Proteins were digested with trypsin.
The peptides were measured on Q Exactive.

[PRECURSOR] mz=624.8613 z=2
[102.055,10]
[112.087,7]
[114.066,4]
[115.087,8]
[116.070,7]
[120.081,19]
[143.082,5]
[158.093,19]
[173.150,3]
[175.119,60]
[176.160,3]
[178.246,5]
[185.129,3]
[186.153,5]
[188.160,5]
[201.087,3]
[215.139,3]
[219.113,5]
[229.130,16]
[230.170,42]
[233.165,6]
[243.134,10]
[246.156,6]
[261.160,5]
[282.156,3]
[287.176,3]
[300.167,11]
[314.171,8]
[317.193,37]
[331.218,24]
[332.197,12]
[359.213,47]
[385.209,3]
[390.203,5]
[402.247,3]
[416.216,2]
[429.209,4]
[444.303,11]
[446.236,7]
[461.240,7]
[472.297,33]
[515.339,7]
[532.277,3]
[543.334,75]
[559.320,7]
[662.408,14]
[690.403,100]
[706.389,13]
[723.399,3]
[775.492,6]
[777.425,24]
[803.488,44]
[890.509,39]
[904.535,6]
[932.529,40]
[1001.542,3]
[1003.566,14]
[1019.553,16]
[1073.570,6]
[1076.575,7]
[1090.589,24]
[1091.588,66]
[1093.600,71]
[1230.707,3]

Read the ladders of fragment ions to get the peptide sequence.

Given a precursor m/z of 624.8613 and a charge of 2+, the neutral mass equals 1247.708 Da.

y series, read from the C-terminus, starting from water plus a proton (19.018):
y1 175.119: +156.101 = R
y2 246.156: +71.037 = A
y3 317.193: +71.037 = A
y4 446.236: +129.043 = E
y5 559.320: +113.084 = L/I
y6 706.389: +147.069 = F
y7 777.425: +71.036 = A
y8 890.509: +113.084 = L/I
Step from the last y ion to MH+: 358.21 = E with the terminal +229.16

From the N-terminus, the b series, with one proton (1.007) as its origin:
b1 359.213: +358.206 = E with the terminal +229.16
b2 472.297: +113.084 = L/I
b3 543.334: +71.037 = A
b4 690.403: +147.069 = F
b5 803.488: +113.085 = L/I
b6 932.529: +129.041 = E
b7 1003.566: +71.037 = A
From the last b ion to the whole peptide (MH+, less water): 227.14 = a gap, perhaps A + R, or L/I + N, or Q + V

Assigned peptide [+229.1629]-ELAFLEAAR, theoretical mass 1247.708 Da. Note that the steps do not separate L from I.

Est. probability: 0.99
Peak identities:
* 102.055 = imm. E
* 112.087 = imm. R-NH3
* 115.087 = int(AA-CO)
* 120.081 = imm. F
* 143.082 = int(AA)
* 158.093 = y(1)-NH3
* 175.119 = y(1)
* 185.129 = int(LA)
* 201.087 = int(EA)
* 215.139 = int(LE-CO)
* 219.113 = int(AF)
* 229.130 = y(2)-NH3
* 230.170 = whole tag
* 233.165 = int(FL-CO)
* 243.134 = int(LE)
* 246.156 = y(2)
* 261.160 = int(FL)
* 300.167 = y(3)-NH3
* 314.171 = int(LEA)
* 317.193 = y(3)
* 331.218 = a(1)
* 332.197 = int(LAF)
* 359.213 = b(1)
* 385.209 = int(LEAA)
* 390.203 = int(FLE)
* 429.209 = y(4)-NH3
* 444.303 = a(2)
* 446.236 = y(4)
* 461.240 = int(AFLE)
* 472.297 = b(2)
* 515.339 = a(3)
* 543.334 = b(3)
* 559.320 = y(5)
* 662.408 = a(4)
* 690.403 = b(4)
* 706.389 = y(6)
* 775.492 = a(5)
* 777.425 = y(7)
* 803.488 = b(5)
* 890.509 = y(8)
* 904.535 = a(6)
* 932.529 = b(6)
* 1003.566 = b(7)